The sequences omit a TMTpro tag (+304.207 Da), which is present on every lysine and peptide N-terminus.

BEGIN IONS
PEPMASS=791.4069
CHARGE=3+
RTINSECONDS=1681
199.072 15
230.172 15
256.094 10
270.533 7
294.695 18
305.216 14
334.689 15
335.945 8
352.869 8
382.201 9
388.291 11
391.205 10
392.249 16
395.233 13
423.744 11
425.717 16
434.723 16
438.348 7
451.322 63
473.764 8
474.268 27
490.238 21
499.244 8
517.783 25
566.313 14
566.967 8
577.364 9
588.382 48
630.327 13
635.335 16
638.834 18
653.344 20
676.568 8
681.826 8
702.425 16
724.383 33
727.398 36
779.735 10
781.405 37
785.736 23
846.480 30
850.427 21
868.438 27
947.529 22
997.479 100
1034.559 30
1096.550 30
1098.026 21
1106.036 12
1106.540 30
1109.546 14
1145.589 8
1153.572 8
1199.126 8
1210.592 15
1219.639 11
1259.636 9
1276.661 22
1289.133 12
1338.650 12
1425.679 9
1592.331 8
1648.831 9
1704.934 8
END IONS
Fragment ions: 997.479 -> b8; 451.322 -> y1; 588.382 -> y2; 781.405 -> b6; 724.383 -> b5; 846.480 -> y5; 1034.559 -> y7; 1096.550 -> b9; 474.268 -> y6++; 868.438 -> b7; 517.783 -> y7++; 785.736 -> precursor-NH3+++; 1276.661 -> y10; 947.529 -> y6; 850.427 -> b7-H2O; 653.344 -> b4; 294.695 -> y2++; 638.834 -> y10++; 635.335 -> b4-H2O; 392.249 -> b1; 702.425 -> y3; 1210.592 -> b11; 566.313 -> b3; 305.216 -> intact tag; 630.327 -> y10-NH3++; 395.233 -> y4++; 1338.650 -> b12; 423.744 -> y5++; 1219.639 -> y9; 1648.831 -> y14; 1425.679 -> b13; 1259.636 -> y10-NH3; 1145.589 -> y8-NH3; 1153.572 -> b10
Peptide: SSSSAGSEVGGQSTGSNHK (prob. 0.99)
PTMs: only the fixed ones
Formula: C83[13C]14H160N26[15N]4O38
Monoisotopic mass: 2371.1861 Da
Intensity explained: 68%
Bonds covered: 17 of 18
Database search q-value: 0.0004
Source protein: Trinucleotide repeat-containing gene 6B protein (Tnrc6b, Q8BKI2)
Position in protein: 598-616
Organism: Mus musculus
Residues the ladder does not order: none

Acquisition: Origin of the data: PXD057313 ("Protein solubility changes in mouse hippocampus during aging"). Source species: Mus musculus. The proteins underwent trypsin digestion. Spectra from Orbitrap Exploris 480, fragmentation method HCD.